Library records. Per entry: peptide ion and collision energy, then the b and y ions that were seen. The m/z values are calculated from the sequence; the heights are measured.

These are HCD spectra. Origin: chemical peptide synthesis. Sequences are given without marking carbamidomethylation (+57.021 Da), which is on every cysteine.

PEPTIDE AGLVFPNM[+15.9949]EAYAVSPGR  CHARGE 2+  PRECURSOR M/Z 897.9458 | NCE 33
129.066: 1 [b2] | 175.119: 6 [y1] |
232.140: 2 [y2] | 242.150: 100 [b3] |
329.193: 37 [y3] | 341.218: 38 [b4] |
416.225: 62 [y4] | 488.287: 6 [b5] |
515.294: 14 [y5] | 548.758: 1 [y10++] |
585.340: 1 [b6] | 586.331: 26 [y6] |
605.780: 2 [y11++] | 654.306: 39 [y12++] |
727.840: 24 [y13++] | 749.394: 22 [y7] |
820.431: 19 [y8] | 846.418: 1 [b8] |
949.474: 12 [y9] | 975.460: 1 [b9] |
1096.509: 5 [y10] | 1209.561: 1 [b11] |
1210.552: 6 [y11] | 1280.598: 1 [b12] |
1307.605: 45 [y12] | 1454.673: 12 [y13] |
1553.742: 1 [y14]

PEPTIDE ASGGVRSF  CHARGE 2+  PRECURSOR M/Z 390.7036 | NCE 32
159.076: 16 [b2] | 166.086: 3 [y1] |
253.118: 1 [y2] | 273.119: 1 [b4] |
283.158: 1 [y5++] | 311.669: 1 [y6++] |
355.185: 2 [y7++] | 409.219: 10 [y3] |
508.288: 8 [y4] | 528.289: 1 [b6] |
565.309: 27 [y5] | 622.331: 100 [y6] |
709.363: 36 [y7]

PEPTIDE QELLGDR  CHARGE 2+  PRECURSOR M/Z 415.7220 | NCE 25
175.119: 28 [y1] | 230.629: 4 [y4++] |
258.108: 12 [b2] | 287.171: 10 [y5++] |
290.146: 5 [y2] | 347.167: 100 [y3] |
371.193: 6 [b3] | 460.251: 66 [y4] |
573.336: 53 [y5] | 656.325: 1 [b6] |
702.378: 7 [y6]

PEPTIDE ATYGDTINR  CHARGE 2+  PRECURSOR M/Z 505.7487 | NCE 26
173.092: 48 [b2] | 175.119: 4 [y1] |
252.150: 1 [y4++] | 289.162: 10 [y2] |
309.664: 1 [y5++] | 336.155: 1 [b3] |
393.177: 4 [b4] | 402.246: 11 [y3] |
419.706: 96 [y7++] | 470.230: 17 [y8++] |
503.294: 25 [y4] | 508.204: 2 [b5] |
609.251: 1 [b6] | 618.321: 28 [y5] |
675.342: 100 [y6] | 722.336: 1 [b7] |
836.378: 1 [b8] | 838.405: 85 [y7] |
939.453: 3 [y8]

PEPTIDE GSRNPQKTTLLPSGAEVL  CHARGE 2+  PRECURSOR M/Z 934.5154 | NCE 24
231.170: 1 [y2] | 301.162: 4 [b3] |
415.205: 5 [b4] | 598.841: 3 [b11++] |
640.316: 4 [b6] | 647.367: 2 [b12++] |
672.356: 83 [y7] | 690.883: 6 [b13++] |
719.394: 3 [b14++] | 754.913: 14 [b15++] |
768.411: 11 [b7] | 785.440: 17 [y8] |
819.434: 62 [b16++] | 868.968: 100 [b17++] |
869.459: 50 [b8] | 898.524: 3 [y9] |
970.506: 3 [b9] | 999.572: 3 [y10] |
1083.591: 20 [b10] | 1100.620: 4 [y11] |
1196.675: 84 [b11] | 1228.715: 3 [y12] |
1453.826: 1 [y14]

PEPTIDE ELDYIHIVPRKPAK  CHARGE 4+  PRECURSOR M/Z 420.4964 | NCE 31
147.113: 11 [y1] | 218.150: 1 [y2] |
243.134: 1 [b2] | 315.203: 4 [y3] |
348.729: 10 [y6++] | 349.226: 32 [y9+++] |
386.921: 17 [y10+++] | 398.264: 9 [y7++] |
441.275: 15 [y11+++] | 443.298: 1 [y4] |
454.806: 21 [y8++] | 479.617: 41 [y12+++] |
517.312: 1 [y13+++] | 523.335: 100 [y9++] |
579.877: 29 [y10++] | 599.399: 3 [y5] |
661.409: 4 [y11++] | 696.452: 25 [y6] |
718.922: 4 [y12++] | 795.520: 24 [y7] |
908.604: 14 [y8] | 1045.663: 1 [y9]

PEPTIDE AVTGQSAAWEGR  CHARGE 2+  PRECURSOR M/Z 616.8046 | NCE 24
171.113: 48 [b2] | 175.119: 17 [y1] |
232.140: 20 [y2] | 272.160: 26 [b3] |
329.182: 4 [b4] | 361.183: 20 [y3] |
452.717: 8 [y8++] | 457.241: 12 [b5] |
481.228: 12 [y9++] | 531.752: 100 [y10++] |
544.273: 10 [b6] | 547.262: 37 [y4] |
581.286: 11 [y11++] | 615.310: 8 [b7] |
618.299: 46 [y5] | 686.347: 8 [b8] |
689.337: 27 [y6] | 776.369: 64 [y7] |
904.427: 15 [y8] | 961.449: 27 [y9] |
1062.496: 40 [y10]

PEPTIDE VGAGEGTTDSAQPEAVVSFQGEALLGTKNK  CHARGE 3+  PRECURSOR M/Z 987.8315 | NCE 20
228.134: 11 [b3] | 389.251: 13 [y3] |
414.198: 32 [b5] | 547.320: 15 [y5] |
572.267: 13 [b7] | 653.362: 10 [y12++] |
660.404: 17 [y6] | 696.878: 26 [y13++] |
746.412: 27 [y14++] | 944.512: 100 [y18++] |
946.411: 20 [b11] | 1008.542: 33 [y19++] |
1030.589: 26 [y10] | 1044.060: 14 [y20++] |
1074.470: 57 [b12] | 1087.576: 38 [y21++] |
1145.090: 42 [y22++] | 1195.614: 61 [y23++] |
1246.137: 37 [y24++] | 1274.648: 83 [y25++] |
1300.565: 12 [b14] | 1305.716: 30 [y12] |
1339.169: 10 [y26++] | 1367.680: 20 [y27++] |
1371.602: 14 [b15] | 1392.748: 26 [y13] |
1470.671: 13 [b16]

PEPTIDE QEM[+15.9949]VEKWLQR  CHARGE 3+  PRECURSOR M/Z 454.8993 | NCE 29
175.119: 20 [y1] | 208.634: 2 [y3++] |
258.108: 2 [b2] | 301.674: 11 [y4++] |
303.178: 48 [y2] | 365.722: 33 [y5++] |
416.262: 84 [y3] | 430.243: 19 [y6++] |
479.777: 31 [y7++] | 553.295: 23 [y8++] |
602.341: 100 [y4] | 617.816: 11 [y9++] |
730.436: 19 [y5] | 859.478: 14 [y6]

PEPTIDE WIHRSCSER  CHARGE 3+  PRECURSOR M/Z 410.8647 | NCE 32
175.119: 70 [y1] | 304.162: 5 [y2] |
391.194: 11 [y3] | 397.682: 14 [y6++] |
466.212: 100 [y7++] | 522.754: 73 [y8++] |
551.224: 7 [y4] | 638.256: 20 [y5]

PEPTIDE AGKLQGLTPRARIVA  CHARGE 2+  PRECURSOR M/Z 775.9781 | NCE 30
257.161: 11 [b3] | 370.245: 25 [b4] |
458.309: 4 [y4] | 498.303: 13 [b5] |
529.346: 8 [y5] | 625.378: 32 [b12++] |
647.901: 9 [y12++] | 668.409: 8 [b7] |
681.920: 12 [b13++] | 711.949: 5 [y13++] |
731.454: 35 [b14++] | 740.460: 100 [y14++] |
769.457: 8 [b8] | 782.500: 11 [y7] |
883.547: 4 [y8] | 1053.653: 7 [y10] |
1181.711: 5 [y11]

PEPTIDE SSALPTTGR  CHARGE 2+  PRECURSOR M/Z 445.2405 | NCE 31
175.071: 5 [b2] | 175.119: 4 [y1] |
232.140: 1 [y2] | 246.108: 24 [b3] |
266.148: 18 [y5++] | 322.690: 3 [y6++] |
333.188: 1 [y3] | 359.193: 5 [b4] |
434.236: 3 [y4] | 531.289: 100 [y5] |
644.373: 8 [y6] | 715.410: 10 [y7]

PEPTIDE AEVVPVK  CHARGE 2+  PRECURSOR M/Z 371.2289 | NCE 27
147.113: 16 [y1] | 201.087: 40 [b2] |
246.181: 4 [y2] | 300.155: 7 [b3] |
343.234: 100 [y3] | 442.302: 24 [y4] |
496.277: 1 [b5] | 541.371: 46 [y5] |
670.413: 13 [y6]

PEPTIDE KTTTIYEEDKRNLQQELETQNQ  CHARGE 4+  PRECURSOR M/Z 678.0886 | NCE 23
147.076: 55 [y1] | 230.150: 1 [b2] |
261.119: 50 [y2] | 545.329: 3 [b5] |
574.300: 3 [b14+++] | 616.987: 2 [b15+++] |
660.001: 18 [b16+++] | 697.695: 34 [b17+++] |
740.710: 100 [b18+++] | 774.392: 65 [b19+++] |
796.918: 2 [b13++] | 817.078: 62 [b20+++] |
855.093: 40 [b21+++] | 860.947: 4 [b14++] |
924.976: 4 [b15++] | 989.497: 3 [b16++] |
1046.039: 5 [b17++] | 1110.561: 13 [b18++] |
1161.085: 9 [b19++]